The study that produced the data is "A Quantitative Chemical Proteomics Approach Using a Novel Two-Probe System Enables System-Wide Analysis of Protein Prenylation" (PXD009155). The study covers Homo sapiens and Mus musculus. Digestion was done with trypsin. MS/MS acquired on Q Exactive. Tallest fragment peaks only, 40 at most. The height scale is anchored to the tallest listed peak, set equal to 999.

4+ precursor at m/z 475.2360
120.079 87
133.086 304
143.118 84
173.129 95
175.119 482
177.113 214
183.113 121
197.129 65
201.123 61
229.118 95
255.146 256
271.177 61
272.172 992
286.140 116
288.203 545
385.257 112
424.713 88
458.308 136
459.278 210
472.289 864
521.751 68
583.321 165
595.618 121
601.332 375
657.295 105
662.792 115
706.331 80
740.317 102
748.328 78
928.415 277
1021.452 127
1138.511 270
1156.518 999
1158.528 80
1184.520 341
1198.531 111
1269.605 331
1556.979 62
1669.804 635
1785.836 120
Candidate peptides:
#1 LDGLVETPTGYIESLPR + a calcium ion in place of two protons (+37.947 Da) (site open), fairly confident
Protein: Nucleosome assembly protein 1-like 1 (NAP1L1, P55209); Position in protein: 56-72; Taxon: Homo sapiens
Identified fragments:
  1156.52 a11
  272.17 y2
  472.29 y4
  1669.80 y15
  175.12 y1
  601.33 y5
  1184.52 b11
  255.15 y2-NH3
  583.32 y5-H2O
  1021.45 b10
  286.14 b3
  385.26 y3
  229.12 b2
  201.12 a2